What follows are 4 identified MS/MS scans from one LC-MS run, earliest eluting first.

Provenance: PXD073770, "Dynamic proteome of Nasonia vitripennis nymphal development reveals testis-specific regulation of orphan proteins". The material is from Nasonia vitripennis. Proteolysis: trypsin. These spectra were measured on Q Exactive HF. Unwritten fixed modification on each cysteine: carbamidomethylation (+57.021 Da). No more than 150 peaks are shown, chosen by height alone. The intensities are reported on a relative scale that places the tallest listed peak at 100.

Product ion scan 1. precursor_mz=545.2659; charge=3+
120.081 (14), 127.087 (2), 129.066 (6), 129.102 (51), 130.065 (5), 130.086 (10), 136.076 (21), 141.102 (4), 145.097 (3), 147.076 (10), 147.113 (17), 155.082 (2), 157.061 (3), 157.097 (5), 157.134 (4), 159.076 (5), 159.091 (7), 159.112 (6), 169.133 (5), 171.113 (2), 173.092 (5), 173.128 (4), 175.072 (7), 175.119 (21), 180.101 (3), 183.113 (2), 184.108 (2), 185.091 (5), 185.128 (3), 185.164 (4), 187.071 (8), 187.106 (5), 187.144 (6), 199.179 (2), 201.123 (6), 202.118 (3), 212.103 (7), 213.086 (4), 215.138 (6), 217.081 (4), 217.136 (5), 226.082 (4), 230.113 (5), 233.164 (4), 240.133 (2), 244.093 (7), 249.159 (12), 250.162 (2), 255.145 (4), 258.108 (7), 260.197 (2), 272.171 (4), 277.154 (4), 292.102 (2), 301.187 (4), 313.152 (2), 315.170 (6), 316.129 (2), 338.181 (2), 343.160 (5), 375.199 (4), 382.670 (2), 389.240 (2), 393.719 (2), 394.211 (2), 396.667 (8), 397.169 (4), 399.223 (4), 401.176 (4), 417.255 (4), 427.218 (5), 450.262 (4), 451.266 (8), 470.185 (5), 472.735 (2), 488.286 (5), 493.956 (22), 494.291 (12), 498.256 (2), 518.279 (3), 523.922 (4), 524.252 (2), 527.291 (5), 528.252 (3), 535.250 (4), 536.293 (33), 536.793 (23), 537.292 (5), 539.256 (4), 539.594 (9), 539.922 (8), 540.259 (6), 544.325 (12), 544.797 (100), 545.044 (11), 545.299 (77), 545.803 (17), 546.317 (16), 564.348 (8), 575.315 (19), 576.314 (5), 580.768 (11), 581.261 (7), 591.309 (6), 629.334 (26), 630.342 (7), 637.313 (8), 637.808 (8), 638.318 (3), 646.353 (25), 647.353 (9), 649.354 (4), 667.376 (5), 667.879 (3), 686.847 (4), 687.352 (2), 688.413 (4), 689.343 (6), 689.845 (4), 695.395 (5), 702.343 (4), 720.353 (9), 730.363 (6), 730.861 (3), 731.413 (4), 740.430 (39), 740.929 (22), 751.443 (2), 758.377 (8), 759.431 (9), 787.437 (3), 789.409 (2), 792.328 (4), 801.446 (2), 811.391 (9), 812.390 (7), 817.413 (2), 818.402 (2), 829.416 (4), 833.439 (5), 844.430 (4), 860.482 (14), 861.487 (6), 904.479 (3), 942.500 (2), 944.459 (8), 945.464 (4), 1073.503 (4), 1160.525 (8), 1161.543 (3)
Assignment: SSSVISEWEPDNKR (0.99)
Monoisotopic mass: 1632.7744 Da
Error: +0.9 ppm
Peak labels: 175.119 (y1); 417.255 (y3); 629.334 (y5); 315.170 (y5²⁺); 758.377 (y6); 944.459 (y7); 472.735 (y7²⁺); 1073.503 (y8); 1160.525 (y9); 580.768 (y9²⁺); 637.313 (y10²⁺); 686.847 (y11²⁺); 730.363 (y12²⁺); 175.072 (b2); 528.252 (y8-H2O²⁺); 157.061 (b2-H2O); 244.093 (b3-H2O); 343.160 (b4-H2O); 147.076 (a2); 539.256 (p-H2O³⁺); 539.594 (p-NH3³⁺); 159.091 (imm. W); 630.342 (y5 M+1); 687.352 (y11²⁺ M+1); 730.861 (y12²⁺ M+1); 945.464 (y7 M+1)
Likely interfering peptide: QTTLASLAER (2+), giving 230.113 (b2); 375.199 (y3); 488.286 (y4); 575.315 (y5); 646.353 (y6); 759.431 (y7); 860.482 (y8)

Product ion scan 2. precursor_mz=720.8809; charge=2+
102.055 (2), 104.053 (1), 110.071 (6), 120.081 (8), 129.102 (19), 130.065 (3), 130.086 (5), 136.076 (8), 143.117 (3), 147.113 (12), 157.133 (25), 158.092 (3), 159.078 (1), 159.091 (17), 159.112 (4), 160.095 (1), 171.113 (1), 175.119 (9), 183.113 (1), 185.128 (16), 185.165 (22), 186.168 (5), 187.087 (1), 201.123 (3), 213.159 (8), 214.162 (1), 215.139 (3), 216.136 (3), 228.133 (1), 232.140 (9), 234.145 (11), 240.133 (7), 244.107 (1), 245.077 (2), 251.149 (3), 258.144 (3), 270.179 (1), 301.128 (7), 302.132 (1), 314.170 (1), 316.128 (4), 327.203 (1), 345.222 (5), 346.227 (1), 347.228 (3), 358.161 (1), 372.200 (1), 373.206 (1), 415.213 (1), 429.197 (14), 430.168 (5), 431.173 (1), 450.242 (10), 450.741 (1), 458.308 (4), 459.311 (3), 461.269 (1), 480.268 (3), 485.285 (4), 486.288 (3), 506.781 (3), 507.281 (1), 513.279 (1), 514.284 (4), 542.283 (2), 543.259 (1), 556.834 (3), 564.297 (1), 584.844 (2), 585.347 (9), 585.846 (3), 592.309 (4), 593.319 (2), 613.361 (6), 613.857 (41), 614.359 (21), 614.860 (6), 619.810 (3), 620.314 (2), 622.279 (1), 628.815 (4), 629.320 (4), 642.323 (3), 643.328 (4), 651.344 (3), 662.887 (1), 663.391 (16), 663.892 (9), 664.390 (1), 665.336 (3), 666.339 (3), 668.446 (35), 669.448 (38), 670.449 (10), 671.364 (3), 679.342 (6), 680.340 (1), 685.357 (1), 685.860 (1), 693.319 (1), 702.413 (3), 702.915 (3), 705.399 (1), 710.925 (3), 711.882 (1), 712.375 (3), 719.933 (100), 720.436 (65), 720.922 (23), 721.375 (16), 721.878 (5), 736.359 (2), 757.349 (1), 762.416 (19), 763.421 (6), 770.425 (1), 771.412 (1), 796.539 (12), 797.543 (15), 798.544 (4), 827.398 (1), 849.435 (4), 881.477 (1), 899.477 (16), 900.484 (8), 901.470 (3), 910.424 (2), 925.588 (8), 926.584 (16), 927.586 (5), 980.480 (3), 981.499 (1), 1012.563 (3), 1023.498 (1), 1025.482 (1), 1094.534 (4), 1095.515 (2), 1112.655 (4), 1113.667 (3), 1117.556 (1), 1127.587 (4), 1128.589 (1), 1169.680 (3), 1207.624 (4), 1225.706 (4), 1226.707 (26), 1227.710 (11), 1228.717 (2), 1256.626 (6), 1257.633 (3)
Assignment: AIEDIHGLMNLSK (0.99)
Monoisotopic mass: 1439.7442 Da
Error: +2.1 ppm
Peak labels: 147.113 (y1); 234.145 (y2); 347.228 (y3); 461.269 (y4); 592.309 (y5); 705.399 (y6); 762.416 (y7); 899.477 (y8); 450.242 (y8²⁺); 1012.563 (y9); 506.781 (y9²⁺); 1127.587 (y10); 564.297 (y10²⁺); 1256.626 (y11); 628.815 (y11²⁺); 685.357 (y12²⁺); 185.128 (b2); 314.170 (b3); 429.197 (b4); 542.283 (b5); 679.342 (b6); 736.359 (b7); 849.435 (b8); 980.480 (b9); 1094.534 (b10); 1207.624 (b11); 129.102 (y1-H2O); 130.086 (y1-NH3); 216.136 (y2-H2O); 881.477 (y8-H2O); 619.810 (y11-H2O²⁺); 157.133 (a2); 514.284 (a5); 651.344 (a6); 711.882 (p-H2O²⁺); 712.375 (p-NH3²⁺); 358.161 (internal-IED); 102.055 (imm. E); 104.053 (imm. M); 110.071 (imm. H); 450.741 (y8²⁺ M+1); 507.281 (y9²⁺ M+1); 620.314 (y11-H2O²⁺ M+1); 629.320 (y11²⁺ M+1); 680.340 (b6 M+1); 685.860 (y12²⁺ M+1); 763.421 (y7 M+1); 900.484 (y8 M+1); 1128.589 (y10 M+1); 1257.633 (y11 M+1)
Likely interfering peptide: LVGGWEKPIIIGR (2+), giving 175.119 (y1); 213.159 (b2); 232.140 (y2); 270.179 (b3); 327.203 (b4); 345.222 (y3); 458.308 (y4); 513.279 (b5); 642.323 (b6); 668.446 (y6); 796.539 (y7); 1225.706 (y11)

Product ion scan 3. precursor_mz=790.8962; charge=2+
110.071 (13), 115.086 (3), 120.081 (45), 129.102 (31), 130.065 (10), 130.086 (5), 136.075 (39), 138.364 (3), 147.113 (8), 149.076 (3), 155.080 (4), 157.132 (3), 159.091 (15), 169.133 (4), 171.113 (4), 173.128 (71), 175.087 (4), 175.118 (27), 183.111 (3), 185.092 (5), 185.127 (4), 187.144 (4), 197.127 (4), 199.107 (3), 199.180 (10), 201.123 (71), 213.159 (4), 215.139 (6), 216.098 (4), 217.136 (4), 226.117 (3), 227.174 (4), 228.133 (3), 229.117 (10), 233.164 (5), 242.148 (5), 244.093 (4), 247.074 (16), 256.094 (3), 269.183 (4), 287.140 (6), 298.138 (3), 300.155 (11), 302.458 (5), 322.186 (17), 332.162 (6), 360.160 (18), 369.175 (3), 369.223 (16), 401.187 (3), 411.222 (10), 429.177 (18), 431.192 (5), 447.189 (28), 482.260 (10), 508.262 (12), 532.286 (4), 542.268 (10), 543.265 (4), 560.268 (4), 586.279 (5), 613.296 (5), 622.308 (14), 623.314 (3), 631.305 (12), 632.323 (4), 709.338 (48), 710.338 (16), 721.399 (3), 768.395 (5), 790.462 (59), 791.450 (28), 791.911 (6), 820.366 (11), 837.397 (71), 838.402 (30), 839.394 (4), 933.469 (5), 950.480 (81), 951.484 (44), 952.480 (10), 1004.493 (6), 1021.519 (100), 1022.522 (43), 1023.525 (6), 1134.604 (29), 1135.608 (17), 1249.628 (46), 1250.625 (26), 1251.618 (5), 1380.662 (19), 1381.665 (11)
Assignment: SLMDLALQSNWFR (0.99)
Monoisotopic mass: 1579.7817 Da
Error: -2.4 ppm
Peak labels: 175.118 (y1); 322.186 (y2); 508.262 (y3); 622.308 (y4); 709.338 (y5); 837.397 (y6); 950.480 (y7); 1021.519 (y8); 1134.604 (y9); 1249.628 (y10); 1380.662 (y11); 201.123 (b2); 332.162 (b3); 447.189 (b4); 560.268 (b5); 631.305 (b6); 820.366 (y6-NH3); 1004.493 (y8-NH3); 183.111 (b2-H2O); 429.177 (b4-H2O); 542.268 (b5-H2O); 613.296 (b6-H2O); 173.128 (a2); 157.132 (internal-LA-CO); 185.127 (internal-LA); 216.098 (internal-QS); 229.117 (internal-DL); 242.148 (internal-LQ); 247.074 (internal-MD); 300.155 (internal-DLA); 360.160 (internal-LMD); 431.192 (internal-MDLA); 120.081 (imm. F); 159.091 (imm. W); 623.314 (y4 M+1); 710.338 (y5 M+1); 838.402 (y6 M+1); 951.484 (y7 M+1); 952.480 (y7 M+2); 1022.522 (y8 M+1); 1023.525 (y8 M+2); 1135.608 (y9 M+1); 1250.625 (y10 M+1); 1381.665 (y11 M+1)

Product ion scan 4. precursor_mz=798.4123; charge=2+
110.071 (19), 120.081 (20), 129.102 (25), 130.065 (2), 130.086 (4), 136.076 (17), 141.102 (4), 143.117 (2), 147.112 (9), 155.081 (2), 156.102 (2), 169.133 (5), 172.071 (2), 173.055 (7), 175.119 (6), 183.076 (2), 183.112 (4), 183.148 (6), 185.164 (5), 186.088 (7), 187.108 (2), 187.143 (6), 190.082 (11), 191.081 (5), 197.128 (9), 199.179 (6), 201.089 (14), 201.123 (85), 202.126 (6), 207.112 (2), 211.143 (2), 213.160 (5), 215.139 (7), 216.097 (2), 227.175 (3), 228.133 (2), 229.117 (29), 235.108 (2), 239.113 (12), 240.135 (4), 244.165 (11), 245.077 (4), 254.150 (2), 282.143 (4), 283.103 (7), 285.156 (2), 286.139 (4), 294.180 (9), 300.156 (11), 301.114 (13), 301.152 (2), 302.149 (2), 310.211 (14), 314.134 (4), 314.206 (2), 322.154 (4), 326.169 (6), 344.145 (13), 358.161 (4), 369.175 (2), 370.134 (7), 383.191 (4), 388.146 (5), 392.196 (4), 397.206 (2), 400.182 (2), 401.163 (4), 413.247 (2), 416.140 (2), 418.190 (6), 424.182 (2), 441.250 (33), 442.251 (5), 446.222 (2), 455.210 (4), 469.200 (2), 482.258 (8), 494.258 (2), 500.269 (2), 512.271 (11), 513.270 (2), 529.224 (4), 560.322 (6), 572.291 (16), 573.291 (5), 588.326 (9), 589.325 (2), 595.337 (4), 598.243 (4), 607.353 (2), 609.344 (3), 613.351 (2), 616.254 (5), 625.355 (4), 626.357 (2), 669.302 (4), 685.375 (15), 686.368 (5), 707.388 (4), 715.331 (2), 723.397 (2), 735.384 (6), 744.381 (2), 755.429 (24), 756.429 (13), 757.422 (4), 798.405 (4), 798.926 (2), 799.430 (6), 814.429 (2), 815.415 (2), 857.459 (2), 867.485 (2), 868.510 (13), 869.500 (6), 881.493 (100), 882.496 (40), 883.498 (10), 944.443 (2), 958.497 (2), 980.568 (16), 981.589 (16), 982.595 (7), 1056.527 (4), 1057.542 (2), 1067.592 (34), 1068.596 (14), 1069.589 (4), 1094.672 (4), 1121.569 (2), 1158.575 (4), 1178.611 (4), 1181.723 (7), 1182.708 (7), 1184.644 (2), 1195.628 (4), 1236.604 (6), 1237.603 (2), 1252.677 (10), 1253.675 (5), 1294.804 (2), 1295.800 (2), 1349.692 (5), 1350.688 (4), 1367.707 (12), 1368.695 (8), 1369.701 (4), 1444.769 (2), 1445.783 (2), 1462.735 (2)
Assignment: DIDGQSVPVLMFFK (0.99)
Monoisotopic mass: 1594.8065 Da
Error: +2.2 ppm
Peak labels: 147.112 (y1); 294.180 (y2); 441.250 (y3); 572.291 (y4); 685.375 (y5); 881.493 (y7); 980.568 (y8); 1067.592 (y9); 1252.677 (y11); 1367.707 (y12); 229.117 (b2); 344.145 (b3); 401.163 (b4); 529.224 (b5); 616.254 (b6); 715.331 (b7); 129.102 (y1-H2O); 130.086 (y1-NH3); 1178.611 (y10-NH3); 1349.692 (y12-H2O); 598.243 (b6-H2O); 201.123 (a2); 798.405 (p²⁺); 169.133 (internal-VP-CO); 173.055 (internal-DG); 185.164 (internal-VL-CO); 186.088 (internal-GQ); 187.108 (internal-SV); 197.128 (internal-VP); 213.160 (internal-VL); 216.097 (internal-QS); 286.139 (internal-IDG); 301.114 (internal-DGQ); 310.211 (internal-PVL); 388.146 (internal-DGQS); 392.196 (internal-LMF); 735.384 (internal-PVLMFF); 120.081 (imm. F); 202.126 (a2 M+1); 442.251 (y3 M+1); 573.291 (y4 M+1); 882.496 (y7 M+1); 883.498 (y7 M+2); 1068.596 (y9 M+1); 1253.675 (y11 M+1); 1350.688 (y12-H2O M+1)
Likely interfering peptide: EAVLSLLIPVLSDPK (2+), giving 244.165 (y2); 300.156 (b3); 446.222 (y4); 500.269 (b5); 613.351 (b6); 755.429 (y7); 868.510 (y8); 981.589 (y9); 1094.672 (y10)